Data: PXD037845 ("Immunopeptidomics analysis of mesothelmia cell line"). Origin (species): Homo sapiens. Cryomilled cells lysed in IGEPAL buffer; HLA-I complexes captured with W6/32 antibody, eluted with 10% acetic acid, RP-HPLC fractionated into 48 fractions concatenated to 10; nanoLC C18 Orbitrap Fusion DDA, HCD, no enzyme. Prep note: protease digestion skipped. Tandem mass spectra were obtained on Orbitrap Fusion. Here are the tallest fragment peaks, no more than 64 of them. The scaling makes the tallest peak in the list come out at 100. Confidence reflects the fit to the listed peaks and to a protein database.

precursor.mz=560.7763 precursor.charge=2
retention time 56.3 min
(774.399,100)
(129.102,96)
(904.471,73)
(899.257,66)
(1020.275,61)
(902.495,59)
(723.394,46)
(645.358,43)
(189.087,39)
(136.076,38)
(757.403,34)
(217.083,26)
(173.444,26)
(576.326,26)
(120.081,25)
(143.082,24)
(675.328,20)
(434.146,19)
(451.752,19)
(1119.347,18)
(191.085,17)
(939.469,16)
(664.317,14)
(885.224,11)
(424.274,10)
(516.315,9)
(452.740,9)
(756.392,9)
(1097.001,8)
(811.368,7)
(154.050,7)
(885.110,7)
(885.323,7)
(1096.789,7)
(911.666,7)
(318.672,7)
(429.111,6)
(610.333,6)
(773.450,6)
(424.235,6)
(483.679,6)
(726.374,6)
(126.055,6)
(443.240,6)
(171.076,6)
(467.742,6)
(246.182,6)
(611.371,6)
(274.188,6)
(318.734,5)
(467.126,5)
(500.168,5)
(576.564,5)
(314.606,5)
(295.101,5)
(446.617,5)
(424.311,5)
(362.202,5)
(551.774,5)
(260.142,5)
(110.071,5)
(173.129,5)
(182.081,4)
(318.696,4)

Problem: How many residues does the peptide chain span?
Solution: 9 residues in total.

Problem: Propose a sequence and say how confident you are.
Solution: SEFFRSGKY (confidence 99%)

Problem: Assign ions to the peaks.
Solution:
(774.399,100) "unassigned"
(129.102,96) "unassigned"
(904.471,73) "y7"
(899.257,66) "unassigned"
(1020.275,61) "unassigned"
(902.495,59) "unassigned"
(723.394,46) "unassigned"
(645.358,43) "unassigned"
(189.087,39) "a2"
(136.076,38) "immonium Y"
(757.403,34) "y6"
(217.083,26) "b2"
(173.444,26) "unassigned"
(576.326,26) "unassigned"
(120.081,25) "immonium F"
(143.082,24) "unassigned"
(675.328,20) "unassigned"
(434.146,19) "unassigned"
(451.752,19) "unassigned"
(1119.347,18) "unassigned"
(191.085,17) "unassigned"
(939.469,16) "b8"
(664.317,14) "unassigned"
(885.224,11) "unassigned"
(424.274,10) "unassigned"
(516.315,9) "unassigned"
(452.740,9) "y7++"
(756.392,9) "unassigned"
(1097.001,8) "unassigned"
(811.368,7) "unassigned"
(154.050,7) "unassigned"
(885.110,7) "unassigned"
(885.323,7) "unassigned"
(1096.789,7) "unassigned"
(911.666,7) "unassigned"
(318.672,7) "unassigned"
(429.111,6) "unassigned"
(610.333,6) "y5"
(773.450,6) "unassigned"
(424.235,6) "unassigned"
(483.679,6) "unassigned"
(726.374,6) "unassigned"
(126.055,6) "unassigned"
(443.240,6) "unassigned"
(171.076,6) "unassigned"
(467.742,6) "unassigned"
(246.182,6) "unassigned"
(611.371,6) "unassigned"
(274.188,6) "unassigned"
(318.734,5) "unassigned"
(467.126,5) "unassigned"
(500.168,5) "unassigned"
(576.564,5) "unassigned"
(314.606,5) "unassigned"
(295.101,5) "unassigned"
(446.617,5) "unassigned"
(424.311,5) "unassigned"
(362.202,5) "unassigned"
(551.774,5) "prec-H2O++"
(260.142,5) "unassigned"
(110.071,5) "unassigned"
(173.129,5) "unassigned"
(182.081,4) "y1"
(318.696,4) "unassigned"

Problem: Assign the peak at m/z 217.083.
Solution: m/z 217.083 is due to b2, that is, the first 2 residues (SE), charge 1+.

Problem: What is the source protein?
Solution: Alpha-enolase (ENO1, P06733), residues 249 to 257.